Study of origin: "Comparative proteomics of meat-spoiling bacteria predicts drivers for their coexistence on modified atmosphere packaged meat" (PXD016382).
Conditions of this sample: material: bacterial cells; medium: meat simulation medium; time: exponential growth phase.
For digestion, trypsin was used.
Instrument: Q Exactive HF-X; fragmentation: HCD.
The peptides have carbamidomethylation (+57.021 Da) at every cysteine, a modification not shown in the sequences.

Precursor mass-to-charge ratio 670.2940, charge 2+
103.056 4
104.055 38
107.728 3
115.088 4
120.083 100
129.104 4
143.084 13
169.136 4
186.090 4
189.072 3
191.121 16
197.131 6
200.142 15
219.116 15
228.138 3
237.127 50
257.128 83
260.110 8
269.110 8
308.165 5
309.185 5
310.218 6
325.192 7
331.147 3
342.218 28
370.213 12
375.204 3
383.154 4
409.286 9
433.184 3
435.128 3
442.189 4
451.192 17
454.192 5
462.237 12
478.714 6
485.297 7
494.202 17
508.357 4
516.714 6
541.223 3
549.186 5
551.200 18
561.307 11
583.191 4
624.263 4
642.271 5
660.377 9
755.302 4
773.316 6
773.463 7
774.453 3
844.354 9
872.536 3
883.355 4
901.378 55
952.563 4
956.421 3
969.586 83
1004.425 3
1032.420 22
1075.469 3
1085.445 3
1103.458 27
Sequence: MHNASTMAGMAFA
Estimated confidence: 99%
Alternatives: none
Monoisotopic mass: 1338.5519 Da
Precursor error: +16.1 ppm
Explained intensity: 49%
Bonds covered: 10 of 12
Observed mass: 1338.573 Da
Residues whose order the peaks leave open: M1-H2, F12-A13
Peak assignments:
| m/z | ion |
|---|---|
| 237.127 | y(2)+ +FA |
| 308.165 | y(3)+ +A |
| 269.110 | b(2)+ +MH |
| 383.154 | b(3)+ +N |
| 454.192 | b(4)+ +A |
| 541.223 | b(5)+ +S |
| 642.271 | b(6)+ +T |
| 773.316 | b(7)+ +M |
| 844.354 | b(8)+ +A |
| 901.378 | b(9)+ +G |
| 451.192 | b(9)++ |
| 1032.420 | b(10)+ +M |
| 516.714 | b(10)++ |
| 1103.458 | b(11)+ +A |
| 219.116 | y(2)-H2O+ |
| 624.263 | b(6)-H2O+ |
| 755.302 | b(7)-H2O+ |
| 442.189 | b(9)-H2O++ |
| 1085.445 | b(11)-H2O+ |
| 1004.425 | a(10)+ |
| 1075.469 | a(11)+ |
| 186.090 | internal-NA |
| 189.072 | internal-GM |
| 260.110 | internal-MAG |
| 331.147 | internal-AGMA |
| 104.055 | imm M |
| 120.083 | imm F |